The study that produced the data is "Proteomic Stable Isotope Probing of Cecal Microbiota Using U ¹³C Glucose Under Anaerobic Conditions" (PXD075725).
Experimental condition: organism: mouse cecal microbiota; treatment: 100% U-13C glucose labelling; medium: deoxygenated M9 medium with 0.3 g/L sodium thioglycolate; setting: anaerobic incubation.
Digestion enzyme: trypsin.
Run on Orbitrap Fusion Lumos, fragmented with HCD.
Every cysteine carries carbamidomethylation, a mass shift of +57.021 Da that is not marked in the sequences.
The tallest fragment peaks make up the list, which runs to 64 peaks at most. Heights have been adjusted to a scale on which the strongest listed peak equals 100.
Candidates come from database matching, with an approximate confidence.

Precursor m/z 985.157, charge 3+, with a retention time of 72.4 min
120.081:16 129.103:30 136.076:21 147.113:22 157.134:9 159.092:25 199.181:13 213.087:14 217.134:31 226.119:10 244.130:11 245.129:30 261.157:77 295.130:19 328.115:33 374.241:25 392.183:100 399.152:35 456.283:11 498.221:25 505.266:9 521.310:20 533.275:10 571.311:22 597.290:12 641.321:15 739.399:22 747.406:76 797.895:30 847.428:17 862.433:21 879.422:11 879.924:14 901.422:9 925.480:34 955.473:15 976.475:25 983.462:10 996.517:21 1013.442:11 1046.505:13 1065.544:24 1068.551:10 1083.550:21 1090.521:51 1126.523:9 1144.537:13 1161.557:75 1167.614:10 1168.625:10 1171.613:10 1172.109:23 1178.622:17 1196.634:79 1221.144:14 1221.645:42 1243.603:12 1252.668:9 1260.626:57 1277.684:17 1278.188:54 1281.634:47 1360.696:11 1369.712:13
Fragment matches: y1+ +K (147.113), y2+ +N (261.157), y3+ +I (374.241), y4+ +F (521.310), y6+ +PE (747.406), y7+ +D (862.433), y8+ +N (976.475), y9+ +N (1090.521), y10+ +A (1161.557), y11+ +V (1260.626), y16++ (879.422), b4+ (456.283), b5+ +D (571.311), b7+ +PA (739.399), b8+ +W (925.480), b9+ +A (996.517), b10+ +S (1083.550), b11+ +L (1196.634), b15++ (797.895), b16++ +V (847.428), y1-H2O+ (129.103), y2-NH3+ (244.130), y10-NH3+ (1144.537), y11-NH3+ (1243.603), b10-H2O+ (1065.544), b10-H2O++ (533.275), b11-H2O+ (1178.622), int(DP) (213.087), int(PDD) (328.115), int(PDDA) (399.152), int(PDDAV) (498.221), int(PDDAVV) (597.290), immonium F (120.081), immonium W (159.092), y16++ isotope (879.924)
Plausible peptides:
1. KLDVDPAWASLPDDAVVANNDPEFINK (0.99)
Modified residues: none | Elemental formula: C132H201N33O44 | Explained intensity: 63% | Bond coverage: 18 of 26 | Measured neutral mass: 2952.449 Da